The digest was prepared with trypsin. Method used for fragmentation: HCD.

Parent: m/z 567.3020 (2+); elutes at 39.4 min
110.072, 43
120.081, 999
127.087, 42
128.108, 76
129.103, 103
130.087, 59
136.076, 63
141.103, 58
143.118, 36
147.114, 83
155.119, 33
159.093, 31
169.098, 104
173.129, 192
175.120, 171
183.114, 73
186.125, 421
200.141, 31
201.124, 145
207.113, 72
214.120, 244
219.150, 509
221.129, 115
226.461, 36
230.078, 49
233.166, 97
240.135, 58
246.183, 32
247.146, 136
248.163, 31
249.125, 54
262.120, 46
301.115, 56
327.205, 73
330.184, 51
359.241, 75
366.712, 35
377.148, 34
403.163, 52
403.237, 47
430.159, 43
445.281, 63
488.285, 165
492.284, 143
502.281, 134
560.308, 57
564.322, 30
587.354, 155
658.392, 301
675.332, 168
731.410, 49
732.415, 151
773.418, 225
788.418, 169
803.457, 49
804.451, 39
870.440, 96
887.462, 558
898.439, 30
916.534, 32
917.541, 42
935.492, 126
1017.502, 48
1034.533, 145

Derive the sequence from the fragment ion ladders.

In neutral form, the 2+ precursor at m/z 567.3020 has a mass of 1132.589 Da.

Stepping through the y ions from the C-terminus, beginning from water plus a proton (19.018):
y1 175.120: +156.102 = R
y3 359.241: +184.121 = a gap that fits A + L/I (order open)
y4 488.285: +129.044 = E
y5 587.354: +99.069 = V
y6 658.392: +71.038 = A
y7 773.418: +115.026 = D
y8 887.462: +114.044 = N
y9 1034.533: +147.071 = F
Last y -> MH+ (whole peptide): 99.06 = V

Reading, N- to C-terminus: VFNDAVE<gap 184.121>R (unresolved stretches are given as masses).

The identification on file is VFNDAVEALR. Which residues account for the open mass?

184.121: AL, 184.121 by calculation
The peptide's calculated mass is 1132.588 Da.

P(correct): 0.99
Ions assigned:
* 120.081 = imm. F
* 175.120 = y1
* 219.150 = a2
* 230.078 = ND internal
* 247.146 = b2
* 262.120 = FN internal
* 301.115 = NDA internal
* 359.241 = y3
* 377.148 = FND internal
* 488.285 = y4
* 587.354 = y5
* 658.392 = y6
* 773.418 = y7
* 870.440 = y8-NH3
* 887.462 = y8
* 1017.502 = y9-NH3
* 1034.533 = y9